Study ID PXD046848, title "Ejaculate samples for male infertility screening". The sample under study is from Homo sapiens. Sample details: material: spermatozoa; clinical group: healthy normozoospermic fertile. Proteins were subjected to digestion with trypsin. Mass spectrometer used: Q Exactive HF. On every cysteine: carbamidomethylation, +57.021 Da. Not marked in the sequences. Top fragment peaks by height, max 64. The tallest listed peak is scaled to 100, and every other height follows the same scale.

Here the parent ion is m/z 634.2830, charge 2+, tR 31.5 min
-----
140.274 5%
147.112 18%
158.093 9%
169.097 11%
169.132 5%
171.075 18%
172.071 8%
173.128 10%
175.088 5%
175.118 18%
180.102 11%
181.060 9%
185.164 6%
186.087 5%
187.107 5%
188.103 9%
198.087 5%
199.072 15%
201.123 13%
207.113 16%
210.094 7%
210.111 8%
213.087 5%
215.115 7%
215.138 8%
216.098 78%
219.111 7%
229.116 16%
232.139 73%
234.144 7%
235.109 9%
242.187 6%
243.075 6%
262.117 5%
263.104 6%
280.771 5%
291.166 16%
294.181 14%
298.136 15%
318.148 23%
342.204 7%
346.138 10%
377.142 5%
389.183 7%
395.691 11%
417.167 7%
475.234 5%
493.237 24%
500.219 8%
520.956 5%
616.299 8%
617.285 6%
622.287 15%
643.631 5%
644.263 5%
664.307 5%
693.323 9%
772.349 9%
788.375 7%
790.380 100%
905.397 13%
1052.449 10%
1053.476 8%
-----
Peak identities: 147.112 -> y1 +K, 234.144 -> y2 +S, 291.166 -> y3 +G, 493.237 -> y4 +W(+15.99), 622.287 -> y5 +E, 693.323 -> y6 +A, 790.380 -> y7 +P, 395.691 -> y7++, 905.397 -> y8 +D, 1052.449 -> y9 +F, 216.098 -> b2 +TN, 475.234 -> y4-H2O, 772.349 -> y7-H2O, 198.087 -> b2-H2O, 199.072 -> b2-NH3, 346.138 -> b3-NH3, 188.103 -> a2, 169.097 -> PA internal, 213.087 -> DP internal, 235.109 -> FD-CO internal, 262.117 -> NF internal, 263.104 -> FD internal, 377.142 -> NFD internal, 644.263 -> PAEW(+15.99)GS internal
Candidate: TNFDPAEW(+15.99)GSK - good, 90%
Modifications: oxidation on W8
Chemical formula: C56H78N14O20
Precursor error: -0.2 ppm
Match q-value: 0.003
Source protein: Sperm surface protein Sp17 (SPA17, Q15506)
Position in protein: 53-63